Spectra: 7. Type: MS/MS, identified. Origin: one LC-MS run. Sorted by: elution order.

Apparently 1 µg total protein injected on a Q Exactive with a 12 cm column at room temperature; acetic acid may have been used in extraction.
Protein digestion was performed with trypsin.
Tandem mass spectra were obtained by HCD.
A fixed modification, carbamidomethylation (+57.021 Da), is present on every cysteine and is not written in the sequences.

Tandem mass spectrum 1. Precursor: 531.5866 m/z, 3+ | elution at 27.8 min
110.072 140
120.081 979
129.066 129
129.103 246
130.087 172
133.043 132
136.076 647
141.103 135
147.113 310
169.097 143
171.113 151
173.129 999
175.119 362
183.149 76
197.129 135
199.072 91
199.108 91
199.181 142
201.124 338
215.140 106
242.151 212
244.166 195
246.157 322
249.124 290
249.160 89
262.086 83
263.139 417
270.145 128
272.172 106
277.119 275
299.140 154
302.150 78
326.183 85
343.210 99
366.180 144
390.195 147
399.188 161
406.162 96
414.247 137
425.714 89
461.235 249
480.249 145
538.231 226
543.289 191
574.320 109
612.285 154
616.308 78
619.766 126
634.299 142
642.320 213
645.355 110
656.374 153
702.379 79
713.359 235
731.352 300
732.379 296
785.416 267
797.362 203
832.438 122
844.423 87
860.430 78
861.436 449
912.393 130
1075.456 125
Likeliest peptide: GALIYYDGQHNDAR [confident]
Assignments:
175.12  y1
246.16  y2
612.29  y5
797.36  y7
399.19  y7 2+
912.39  y8
1075.46  y9
538.23  y9 2+
619.77  y10 2+
129.07  b2
242.15  b3
110.07  H immonium
136.08  Y immonium
Probable second peptide in the scan: SIESAIANEK, charge 2, m/z 531.28; its peaks: y1 147.11, b2 201.12, y4 461.24, y5 574.32, y6 645.36, y8 861.44

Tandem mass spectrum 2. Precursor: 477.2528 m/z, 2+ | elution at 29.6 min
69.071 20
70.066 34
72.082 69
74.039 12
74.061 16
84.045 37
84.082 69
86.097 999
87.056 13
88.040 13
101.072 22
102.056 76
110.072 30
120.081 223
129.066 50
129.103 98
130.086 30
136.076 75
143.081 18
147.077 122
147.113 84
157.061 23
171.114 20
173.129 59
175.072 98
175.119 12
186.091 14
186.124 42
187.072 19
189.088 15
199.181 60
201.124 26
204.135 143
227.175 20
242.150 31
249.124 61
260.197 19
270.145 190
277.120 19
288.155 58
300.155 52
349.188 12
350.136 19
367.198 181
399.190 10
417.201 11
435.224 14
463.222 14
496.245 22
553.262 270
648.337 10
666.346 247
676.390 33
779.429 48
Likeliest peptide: SSILGEYGK [confident]
Assignments:
147.11  y1
204.14  y2
367.20  y3
496.25  y4
553.26  y5
666.35  y6
779.43  y7
175.07  b2
288.16  b3
129.10  y1-H2O
130.09  y1-NH3
186.12  y2-H2O
349.19  y3-H2O
648.34  y6-H2O
157.06  b2-H2O
270.15  b3-H2O
147.08  a2
171.11  LG internal
173.13  SI-CO internal
187.07  GE internal
199.18  IL-CO internal
201.12  SI internal
227.18  IL internal
300.16  LGE internal
350.14  GEY internal
463.22  LGEY internal
84.05  E-H2O immonium
84.08  K-NH3 immonium
86.10  L/I immonium
102.06  E immonium
136.08  Y immonium

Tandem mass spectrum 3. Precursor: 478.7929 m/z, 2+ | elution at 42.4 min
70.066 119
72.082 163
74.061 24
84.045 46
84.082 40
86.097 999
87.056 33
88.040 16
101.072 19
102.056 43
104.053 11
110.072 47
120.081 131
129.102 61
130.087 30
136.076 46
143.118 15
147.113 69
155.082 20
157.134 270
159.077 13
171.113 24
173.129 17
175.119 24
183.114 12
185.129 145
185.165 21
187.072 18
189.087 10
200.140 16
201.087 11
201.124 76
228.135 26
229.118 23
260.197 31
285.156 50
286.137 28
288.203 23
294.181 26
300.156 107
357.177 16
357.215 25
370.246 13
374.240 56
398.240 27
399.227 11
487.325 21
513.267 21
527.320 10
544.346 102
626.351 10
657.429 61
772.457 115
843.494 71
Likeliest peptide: LADIGLNLK [confident]
Assignments:
147.11  y1
260.20  y2
374.24  y3
487.33  y4
544.35  y5
657.43  y6
772.46  y7
843.49  y8
185.13  b2
300.16  b3
129.10  y1-H2O
130.09  y1-NH3
357.22  y3-NH3
527.32  y5-NH3
157.13  a2
143.12  IG-CO internal
159.08  AD-CO internal
171.11  IG internal
187.07  AD internal
200.14  LN-CO internal
201.12  DI-CO internal
228.14  LN internal
229.12  DI internal
285.16  GLN internal
357.18  ADIG internal
398.24  IGLN internal
399.23  DIGL internal
84.08  K-NH3 immonium
86.10  L/I immonium
87.06  N immonium
88.04  D immonium

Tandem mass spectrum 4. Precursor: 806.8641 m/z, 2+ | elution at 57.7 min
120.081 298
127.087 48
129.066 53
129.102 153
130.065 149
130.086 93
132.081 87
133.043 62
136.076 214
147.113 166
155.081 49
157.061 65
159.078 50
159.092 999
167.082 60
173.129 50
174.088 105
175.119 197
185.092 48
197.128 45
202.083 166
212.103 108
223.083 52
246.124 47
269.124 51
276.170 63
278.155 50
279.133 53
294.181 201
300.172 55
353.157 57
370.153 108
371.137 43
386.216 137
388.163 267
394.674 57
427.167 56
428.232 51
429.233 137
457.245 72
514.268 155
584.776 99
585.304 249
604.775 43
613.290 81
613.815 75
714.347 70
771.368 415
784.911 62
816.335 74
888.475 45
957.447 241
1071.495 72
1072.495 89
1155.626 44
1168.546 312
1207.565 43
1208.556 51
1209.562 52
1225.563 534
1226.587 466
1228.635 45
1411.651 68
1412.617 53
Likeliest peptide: NSWGPNWGEAGYFK [confident]
Assignments:
147.11  y1
294.18  y2
457.25  y3
514.27  y4
585.30  y5
714.35  y6
771.37  y7
957.45  y8
1071.50  y9
1168.55  y10
584.78  y10 2+
1225.56  y11
613.29  y11 2+
1411.65  y12
202.08  b2
388.16  b3
129.10  y1-H2O
130.09  y1-NH3
276.17  y2-H2O
1207.57  y11-H2O
604.78  y11-NH3 2+
370.15  b3-H2O
371.14  b3-NH3
174.09  a2
127.09  GP-CO internal
129.07  AG internal
155.08  GP internal
212.10  PN internal
269.12  GPN internal
120.08  F immonium
136.08  Y immonium
159.09  W immonium
1072.50  y9 iso1

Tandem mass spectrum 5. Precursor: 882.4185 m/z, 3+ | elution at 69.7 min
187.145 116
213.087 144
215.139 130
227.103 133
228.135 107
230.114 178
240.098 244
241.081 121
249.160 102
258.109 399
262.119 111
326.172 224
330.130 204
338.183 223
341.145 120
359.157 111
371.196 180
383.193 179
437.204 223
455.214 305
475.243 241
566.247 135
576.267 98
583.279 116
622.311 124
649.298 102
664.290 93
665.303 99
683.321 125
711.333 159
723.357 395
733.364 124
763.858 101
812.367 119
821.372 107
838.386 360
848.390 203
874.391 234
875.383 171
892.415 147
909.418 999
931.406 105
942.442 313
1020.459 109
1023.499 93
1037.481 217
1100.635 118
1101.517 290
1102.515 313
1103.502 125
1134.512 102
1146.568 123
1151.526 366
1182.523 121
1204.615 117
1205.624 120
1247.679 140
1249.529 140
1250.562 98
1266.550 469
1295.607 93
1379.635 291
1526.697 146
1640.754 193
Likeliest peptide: QEITEQYLNFLDNQADTFHYR [confident]
Assignments:
338.18  y2
475.24  y3
622.31  y4
723.36  y5
838.39  y6
909.42  y7
455.21  y7 2+
1037.48  y8
1151.53  y9
576.27  y9 2+
1266.55  y10
1379.64  y11
1526.70  y12
763.86  y12 2+
1640.75  y13
258.11  b2
371.20  b3
892.42  b7
1020.46  y8-NH3
1134.51  y9-NH3
1249.53  y10-NH3
812.37  y13-NH3 2+
240.10  b2-H2O
241.08  b2-NH3
583.28  b5-H2O
711.33  b6-H2O
874.39  b7-H2O
875.38  b7-NH3
1101.52  b9-H2O
1102.52  b9-NH3
230.11  a2
187.15  IT-CO internal
215.14  IT internal
228.14  LN internal
262.12  NF internal
341.15  TEQ-H2O internal
359.16  TEQ internal

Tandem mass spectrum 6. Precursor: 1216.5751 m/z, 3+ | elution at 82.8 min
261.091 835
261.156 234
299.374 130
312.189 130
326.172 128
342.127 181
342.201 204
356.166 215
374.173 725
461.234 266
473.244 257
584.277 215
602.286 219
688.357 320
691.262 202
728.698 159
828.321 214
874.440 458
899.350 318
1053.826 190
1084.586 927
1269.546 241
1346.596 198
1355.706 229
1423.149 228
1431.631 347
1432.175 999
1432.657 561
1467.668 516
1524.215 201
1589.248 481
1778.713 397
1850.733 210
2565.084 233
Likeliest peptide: EMLVELAPEDAYDHAGGPYSFGVDPIWNIAENK [probable]
Assignments:
261.16  y2
461.23  y4
688.36  y6
874.44  y7
1084.59  y9
1355.71  y12
1431.63  y26 2+
261.09  b2
374.17  b3
473.24  b4
602.29  b5
1423.15  y26-NH3 2+
356.17  b3-H2O
584.28  b5-H2O
326.17  DPI internal
342.13  PED internal
342.20  LVE internal
691.26  PEDAYD internal

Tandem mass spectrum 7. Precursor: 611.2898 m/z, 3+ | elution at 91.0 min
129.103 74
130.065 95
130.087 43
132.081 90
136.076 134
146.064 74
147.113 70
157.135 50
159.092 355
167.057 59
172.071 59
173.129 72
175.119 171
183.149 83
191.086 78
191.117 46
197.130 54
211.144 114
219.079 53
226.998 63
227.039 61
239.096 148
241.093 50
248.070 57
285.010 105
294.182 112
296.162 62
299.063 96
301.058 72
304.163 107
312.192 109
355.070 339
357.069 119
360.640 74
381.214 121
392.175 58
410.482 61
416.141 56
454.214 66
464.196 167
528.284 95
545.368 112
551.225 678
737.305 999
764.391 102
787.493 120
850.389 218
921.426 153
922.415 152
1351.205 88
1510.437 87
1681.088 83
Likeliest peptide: MSPLTSFFAIWSCER [confident]
Assignments:
175.12  y1
304.16  y2
464.20  y3
551.23  y4
737.31  y5
850.39  y6
921.43  y7
219.08  b2
360.64  y5-NH3 2+
191.09  a2
183.15  PL-CO internal
211.14  PL internal
248.07  SC internal
294.18  PLT-H2O internal
312.19  PLT internal
159.09  W immonium